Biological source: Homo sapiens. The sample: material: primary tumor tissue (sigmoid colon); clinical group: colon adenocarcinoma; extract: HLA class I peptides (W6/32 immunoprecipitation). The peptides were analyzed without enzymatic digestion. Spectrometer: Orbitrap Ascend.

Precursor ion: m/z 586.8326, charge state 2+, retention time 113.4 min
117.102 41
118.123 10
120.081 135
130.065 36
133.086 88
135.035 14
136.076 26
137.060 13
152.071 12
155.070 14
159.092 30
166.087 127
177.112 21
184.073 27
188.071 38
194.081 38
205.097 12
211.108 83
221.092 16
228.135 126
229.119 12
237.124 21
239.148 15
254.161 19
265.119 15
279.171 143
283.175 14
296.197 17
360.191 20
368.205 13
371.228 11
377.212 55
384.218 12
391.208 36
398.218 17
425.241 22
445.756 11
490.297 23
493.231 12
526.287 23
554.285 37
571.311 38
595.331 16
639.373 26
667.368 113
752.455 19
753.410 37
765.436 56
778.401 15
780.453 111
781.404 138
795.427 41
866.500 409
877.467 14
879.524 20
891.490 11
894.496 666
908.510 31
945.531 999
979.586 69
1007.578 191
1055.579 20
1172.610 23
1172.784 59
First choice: VQPRNWLLF [high, 99%]
Backbone bonds with an ion: 5 of 8
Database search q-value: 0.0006
Source protein: Mitochondrial pyruvate carrier 1 (MPC1, Q9Y5U8)
Protein positions: 73-81
Species: Homo sapiens
Observed mass: 1171.651 Da
Stretches of unproven order: V1-Q2, P3-N5
Peak annotations:
945.531  y7
894.496  b7
866.500  a7
1007.578  b8
279.171  y2
781.404  b6
120.081  imm. F
166.087  y1
228.135  b2
667.368  internal PRNWL
780.453  internal PRNWLL
211.108  b2-NH3
979.586  a8
554.285  internal PRNW
391.208  b6^2+
159.092  imm. W
254.161  internal PR
595.331  b5
877.467  b7-NH3
368.205  internal PRN